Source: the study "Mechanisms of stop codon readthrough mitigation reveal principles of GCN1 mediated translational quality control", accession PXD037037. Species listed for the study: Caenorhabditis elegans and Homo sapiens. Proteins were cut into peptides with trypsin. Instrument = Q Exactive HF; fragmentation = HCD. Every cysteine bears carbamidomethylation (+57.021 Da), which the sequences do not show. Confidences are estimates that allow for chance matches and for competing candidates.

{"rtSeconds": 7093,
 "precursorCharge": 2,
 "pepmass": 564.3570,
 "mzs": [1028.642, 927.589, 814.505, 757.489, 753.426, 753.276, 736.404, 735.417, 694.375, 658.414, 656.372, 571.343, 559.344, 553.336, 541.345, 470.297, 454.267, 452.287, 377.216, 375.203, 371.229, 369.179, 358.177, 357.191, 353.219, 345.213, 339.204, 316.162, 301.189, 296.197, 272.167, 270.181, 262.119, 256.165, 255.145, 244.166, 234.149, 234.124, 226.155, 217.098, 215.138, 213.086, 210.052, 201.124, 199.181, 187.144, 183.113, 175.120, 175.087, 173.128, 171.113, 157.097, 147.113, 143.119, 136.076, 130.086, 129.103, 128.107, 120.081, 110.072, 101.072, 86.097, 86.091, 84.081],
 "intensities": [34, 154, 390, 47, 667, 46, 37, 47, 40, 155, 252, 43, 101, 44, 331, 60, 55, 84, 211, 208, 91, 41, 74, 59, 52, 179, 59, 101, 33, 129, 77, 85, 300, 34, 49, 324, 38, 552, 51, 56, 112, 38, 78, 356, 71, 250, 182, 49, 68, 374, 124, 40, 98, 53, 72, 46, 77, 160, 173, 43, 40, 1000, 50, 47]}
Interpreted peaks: y1 +K (147.113); y2 +P (244.166); y3 +T (345.213); y5 +TL (559.344); y6 +V (658.414); y7 +V (757.489); y8 +G (814.505); y9 +I (927.589); y10 +T (1028.642); b2 +VT (201.124); b4 +IG (371.229); b5 +V (470.297); y1-H2O (129.103); y1-NH3 (130.086); y2-H2O (226.155); b2-H2O (183.113); b3-H2O (296.197); b4-H2O (353.219); b5-H2O (452.287); a2 (173.128); int. IG-CO (143.119); int. GV (157.097); int. IG (171.113); int. TI-CO (187.144); int. TI (215.138); int. GVV (256.165); int. IGV (270.181); imm K-NH3 (84.081); imm L/I (86.097)
Best hit: VTIGVVTLTPK
Probability correct: 99%
Modifications: none; Elemental formula: C52H94N12O15; Calculated monoisotopic mass: 1126.6962 Da; Precursor error: +2.9 ppm; Bonds covered: 9 of 10